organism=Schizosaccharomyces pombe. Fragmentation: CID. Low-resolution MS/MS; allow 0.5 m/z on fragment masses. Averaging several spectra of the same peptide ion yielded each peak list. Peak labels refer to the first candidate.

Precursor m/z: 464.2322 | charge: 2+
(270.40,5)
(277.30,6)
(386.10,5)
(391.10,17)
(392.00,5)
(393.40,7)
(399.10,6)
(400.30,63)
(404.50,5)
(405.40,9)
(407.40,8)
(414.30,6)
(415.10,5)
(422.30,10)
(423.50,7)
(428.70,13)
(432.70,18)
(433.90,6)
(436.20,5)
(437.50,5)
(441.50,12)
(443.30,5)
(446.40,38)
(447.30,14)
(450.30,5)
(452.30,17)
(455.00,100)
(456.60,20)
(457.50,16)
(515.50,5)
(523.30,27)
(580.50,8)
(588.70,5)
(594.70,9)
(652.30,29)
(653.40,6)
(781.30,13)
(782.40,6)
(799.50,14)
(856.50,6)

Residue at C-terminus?
Lysine, symbol K.

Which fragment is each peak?
422.30 = y3 | 523.30 = y4 | 652.30 = y5 | 799.50 = y6 | 400.30 = y6^2 | 856.50 = y7 | 428.70 = y7^2 | 455.00 = precursor-H2O^2

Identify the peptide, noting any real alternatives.
AGFETFQK (almost certain, 99%)

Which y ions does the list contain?
y3, y4, y5, y6 and y7.